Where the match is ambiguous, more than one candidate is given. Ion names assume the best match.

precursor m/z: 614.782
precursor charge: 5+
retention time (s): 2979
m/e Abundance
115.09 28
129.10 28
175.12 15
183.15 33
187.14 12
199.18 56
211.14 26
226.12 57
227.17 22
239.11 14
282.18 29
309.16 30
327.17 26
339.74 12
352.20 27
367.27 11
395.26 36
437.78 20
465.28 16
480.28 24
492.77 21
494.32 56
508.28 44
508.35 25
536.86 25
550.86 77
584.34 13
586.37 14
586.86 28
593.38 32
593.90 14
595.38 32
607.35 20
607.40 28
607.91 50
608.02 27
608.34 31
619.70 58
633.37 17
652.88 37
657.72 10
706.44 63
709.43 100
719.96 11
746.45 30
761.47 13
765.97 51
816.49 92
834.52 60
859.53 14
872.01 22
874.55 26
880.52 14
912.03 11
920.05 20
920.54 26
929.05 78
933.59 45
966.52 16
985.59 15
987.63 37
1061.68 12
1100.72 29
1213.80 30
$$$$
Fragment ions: y1 +R (175.12); y4 +YVA (508.28); y5 +V (607.35); y7 +KV (834.52); y8 +V (933.59); y9 +K (1061.68); y10 2+ +Q (595.38); y11 2+ +D (652.88); y12 2+ +L (709.43); y13 2+ +L (765.97); y14 2+ +T (816.49); y15 2+ +Q (880.52); y16 2+ +P (929.05); y16 3+ (619.70); y17 2+ +L (985.59); b2 +LL (227.17); b5 +KTH (593.38); b9 (987.63); b9 2+ (494.32); b10 +L (1100.72); b10 2+ (550.86); b11 +L (1213.80); b11 2+ (607.40); b13 2+ +PQ (719.96); y10-NH3 2+ (586.86); y15-NH3 2+ (872.01); y16-H2O 2+ (920.05); y16-NH3 2+ (920.54); a2 (199.18); int(LP-CO) (183.15); int(LP) (211.14); int(PQ) (226.12); int(TH) (239.11); int(PLA) (282.18); int(PQT-H2O) (309.16); int(PQT) (327.17); int(THL) (352.20); int(LPLA) (395.26); int(PLALL) (508.35)
Suggested sequence: LLKTHLPLALLPQTLLDQKVKVVYVAR
P(correct): 98%
Calculated mass: 3068.8842 Da
Explained intensity: 73%
Neutral mass: 3068.874 Da
Residues the ladder does not order: K3-H5, L6-A9, K21-V22, Y24-A26

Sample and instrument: The sample comes from Homo sapiens. The enzyme used for digestion was trypsin. These are HCD spectra.